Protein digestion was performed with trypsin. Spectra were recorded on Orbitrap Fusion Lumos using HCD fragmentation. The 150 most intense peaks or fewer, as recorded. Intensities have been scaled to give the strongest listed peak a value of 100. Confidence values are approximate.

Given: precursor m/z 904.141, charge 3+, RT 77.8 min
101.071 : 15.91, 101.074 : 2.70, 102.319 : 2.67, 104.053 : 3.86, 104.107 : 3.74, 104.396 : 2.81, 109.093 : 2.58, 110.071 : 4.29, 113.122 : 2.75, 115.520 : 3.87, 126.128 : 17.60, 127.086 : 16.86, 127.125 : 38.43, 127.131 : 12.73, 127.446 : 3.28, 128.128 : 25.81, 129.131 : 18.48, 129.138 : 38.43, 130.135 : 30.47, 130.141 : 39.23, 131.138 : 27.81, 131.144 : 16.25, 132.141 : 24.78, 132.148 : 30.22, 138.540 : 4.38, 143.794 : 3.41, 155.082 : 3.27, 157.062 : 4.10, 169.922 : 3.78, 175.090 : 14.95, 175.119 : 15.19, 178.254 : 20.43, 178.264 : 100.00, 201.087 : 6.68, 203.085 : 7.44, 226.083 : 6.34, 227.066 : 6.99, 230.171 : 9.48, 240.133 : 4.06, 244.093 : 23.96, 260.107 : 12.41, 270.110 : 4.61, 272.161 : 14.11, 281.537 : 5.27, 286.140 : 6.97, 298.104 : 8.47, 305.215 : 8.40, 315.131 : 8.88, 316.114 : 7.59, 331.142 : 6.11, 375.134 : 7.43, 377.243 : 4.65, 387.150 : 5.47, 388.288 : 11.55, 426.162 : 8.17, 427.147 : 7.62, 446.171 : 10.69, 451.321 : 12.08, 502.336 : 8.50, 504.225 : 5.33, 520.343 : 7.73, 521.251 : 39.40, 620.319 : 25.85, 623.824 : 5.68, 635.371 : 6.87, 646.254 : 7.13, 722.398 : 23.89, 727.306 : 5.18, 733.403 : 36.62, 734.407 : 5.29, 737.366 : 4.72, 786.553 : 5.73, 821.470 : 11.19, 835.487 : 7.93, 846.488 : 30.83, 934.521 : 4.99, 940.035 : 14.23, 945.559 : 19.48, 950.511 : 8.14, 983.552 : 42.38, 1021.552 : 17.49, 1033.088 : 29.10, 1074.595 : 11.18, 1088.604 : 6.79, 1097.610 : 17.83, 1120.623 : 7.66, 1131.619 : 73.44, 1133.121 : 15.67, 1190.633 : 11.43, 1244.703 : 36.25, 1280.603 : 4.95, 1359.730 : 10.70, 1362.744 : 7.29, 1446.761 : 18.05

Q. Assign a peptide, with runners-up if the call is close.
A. AMQDAEVSK[TMTpro]SDIGEVILVGGMTR (confidence 0.99)

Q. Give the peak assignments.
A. imm. Q (101.071); imm. M (104.053); tag reporter (126.128); tag reporter (127.125); tag reporter (127.131); tag reporter (128.128); tag reporter (129.131); tag reporter (129.138); tag reporter (130.135); tag reporter (130.141); tag reporter (131.138); tag reporter (131.144); tag reporter (132.141); tag reporter (132.148); a_2 (175.090); y_1 (175.119); int AE (201.087); b_2 (203.085); int QD (244.093); int MQ (260.107); int DIG (286.140); int DAE-H2O (298.104); whole tag (305.215); int QDA (315.131); int DAE (316.114); b_3 (331.142); int MQD (375.134); b_4 (446.171); y_5-NH3 (504.225); int SK[TMTpro] (520.343); y_5 (521.251); y_6 (620.319); b_9-H2O²⁺ (623.824); int K[TMTpro]SD (635.371); b_6 (646.254); int SK[TMTpro]SD (722.398); b_7-H2O (727.306); y_7 (733.403); y_7+i (734.407); y_8 (846.488); y_15²⁺ (940.035); y_9 (945.559); y_16²⁺ (983.552); y_17²⁺ (1033.088); y_10 (1074.595); y_18-H2O²⁺ (1088.604); y_18²⁺ (1097.610); y_11 (1131.619); y_19²⁺ (1133.121); y_20²⁺ (1190.633); y_12 (1244.703); y_13 (1359.730); y_14 (1446.761)

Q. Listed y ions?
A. y1, y5, y6, y7, y8, y9, y10, y11, y12, y13, y14, y15, y16, y17, y18, y19 and y20.

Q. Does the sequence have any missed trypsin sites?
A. It contains 1, located after K9.

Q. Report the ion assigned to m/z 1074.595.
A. Assignment for m/z 1074.595: y_10, i.e. the last 10 residues (EVILVGGMTR), charge 1+.

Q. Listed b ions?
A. b2, b3, b4 and b6.